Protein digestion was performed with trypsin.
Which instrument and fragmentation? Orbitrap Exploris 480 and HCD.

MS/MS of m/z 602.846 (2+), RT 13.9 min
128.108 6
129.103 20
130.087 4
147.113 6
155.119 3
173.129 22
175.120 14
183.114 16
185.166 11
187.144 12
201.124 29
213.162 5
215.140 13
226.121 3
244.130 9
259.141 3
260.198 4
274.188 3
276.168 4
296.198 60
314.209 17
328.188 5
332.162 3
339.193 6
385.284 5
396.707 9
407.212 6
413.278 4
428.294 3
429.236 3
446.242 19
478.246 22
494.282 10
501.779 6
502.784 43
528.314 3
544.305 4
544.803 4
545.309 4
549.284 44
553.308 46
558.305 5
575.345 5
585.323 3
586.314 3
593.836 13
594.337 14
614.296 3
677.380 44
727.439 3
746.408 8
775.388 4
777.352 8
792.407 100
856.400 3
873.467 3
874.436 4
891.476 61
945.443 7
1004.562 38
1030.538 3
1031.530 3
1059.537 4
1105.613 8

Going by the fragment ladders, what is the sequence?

The precursor is at m/z 602.846, its charge is 2+, and its neutral mass is 1203.677 Da.

In the y series, reading runs from the C-terminus and begins at water plus a proton (19.018):
y1 175.120: +156.102 = R
y2 276.168: +101.048 = T
y3 407.212: +131.044 = M
y4 478.246: +71.034 = A
y5 549.284: +71.038 = A
y6 677.380: +128.096 = K
y7 792.407: +115.027 = D
y8 891.476: +99.069 = V
y9 1004.562: +113.086 = L/I
y10 1105.613: +101.051 = T
Spacing between the final y ion and MH+: 99.07 = V

With a proton (1.007) as the starting point, the b ladder from the N-terminus reads:
b2 201.124: +200.117 = a gap consistent with L/I + S, or T + V
b3 314.209: +113.085 = L/I
b4 413.278: +99.069 = V
b ion 727.439: +314.161 = a gap consistent with K + W

The matched sequence, VTLVDKAAMTR, has a theoretical mass of 1203.665 Da. These steps cannot tell L from I.

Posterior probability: 99%
Assignments: a2 (173.129); y1 (175.120); b2-H2O (183.114); internal-LV-CO (185.166); internal-TL-CO (187.144); b2 (201.124); internal-LV (213.162); internal-TL (215.140); internal-DK (244.130); y2-NH3 (259.141); y2 (276.168); b3-H2O (296.198); b3 (314.209); internal-LVD (328.188); y6 2+ (339.193); a4 (385.284); y7 2+ (396.707); y3 (407.212); b4 (413.278); internal-TLVD (429.236); y8 2+ (446.242); y4 (478.246); y9 2+ (502.784); y10-H2O 2+ (544.305); y10-H2O 2+ isotope (544.803); y10-H2O 2+ 2nd isotope (545.309); y5 (549.284); y10 2+ (553.308); p-H2O 2+ (593.836); p-H2O 2+ isotope (594.337); y6 (677.380); b7 (727.439); y7-NH3 (775.388); y7 (792.407); y8-H2O (873.467); y8 (891.476); y9 (1004.562); y10 (1105.613)